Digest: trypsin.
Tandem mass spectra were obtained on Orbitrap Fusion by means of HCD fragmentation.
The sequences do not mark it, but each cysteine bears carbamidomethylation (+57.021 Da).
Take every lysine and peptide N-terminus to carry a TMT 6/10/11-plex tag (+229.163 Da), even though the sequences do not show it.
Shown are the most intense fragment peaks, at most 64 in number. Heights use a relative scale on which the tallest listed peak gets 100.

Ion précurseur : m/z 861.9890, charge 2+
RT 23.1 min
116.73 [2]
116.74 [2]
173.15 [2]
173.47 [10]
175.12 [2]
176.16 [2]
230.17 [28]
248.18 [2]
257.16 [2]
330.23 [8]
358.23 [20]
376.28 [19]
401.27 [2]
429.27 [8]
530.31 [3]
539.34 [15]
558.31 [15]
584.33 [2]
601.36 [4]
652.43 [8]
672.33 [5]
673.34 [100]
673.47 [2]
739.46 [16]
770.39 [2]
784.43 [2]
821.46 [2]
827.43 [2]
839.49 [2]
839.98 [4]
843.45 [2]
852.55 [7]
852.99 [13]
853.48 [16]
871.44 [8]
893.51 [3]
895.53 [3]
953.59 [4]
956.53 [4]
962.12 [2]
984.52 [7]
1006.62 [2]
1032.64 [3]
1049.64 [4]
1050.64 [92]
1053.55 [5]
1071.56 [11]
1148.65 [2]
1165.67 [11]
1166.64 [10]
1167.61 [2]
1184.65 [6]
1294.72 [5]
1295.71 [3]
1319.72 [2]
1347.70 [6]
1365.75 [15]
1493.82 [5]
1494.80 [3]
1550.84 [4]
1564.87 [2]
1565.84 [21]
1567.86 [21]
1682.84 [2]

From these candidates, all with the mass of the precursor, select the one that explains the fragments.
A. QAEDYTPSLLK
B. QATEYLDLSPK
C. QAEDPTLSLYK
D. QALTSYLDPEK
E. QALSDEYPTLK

Chosen: C (QAEDPTLSLYK). The number of matched b and y ions is 10 for A, 7 for B, 20 for C, 7 for D and 6 for E.

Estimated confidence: 99%
Ion assignments: 230.17 -> tag ion; 330.23 -> a1; 358.23 -> b1; 376.28 -> y1; 401.27 -> a2; 429.27 -> b2; 530.31 -> a3; 539.34 -> y2; 558.31 -> b3; 652.43 -> y3; 673.34 -> b4; 739.46 -> y4; 770.39 -> b5; 852.55 -> y5; 852.99 -> p-H2O++; 853.48 -> p-NH3++; 871.44 -> b6; 953.59 -> y6; 956.53 -> a7; 984.52 -> b7; 1032.64 -> y7-H2O; 1050.64 -> y7; 1053.55 -> b8-H2O; 1071.56 -> b8; 1148.65 -> y8-NH3; 1165.67 -> y8; 1166.64 -> b9-H2O; 1167.61 -> b9-NH3; 1184.65 -> b9; 1294.72 -> y9; 1347.70 -> b10; 1365.75 -> y10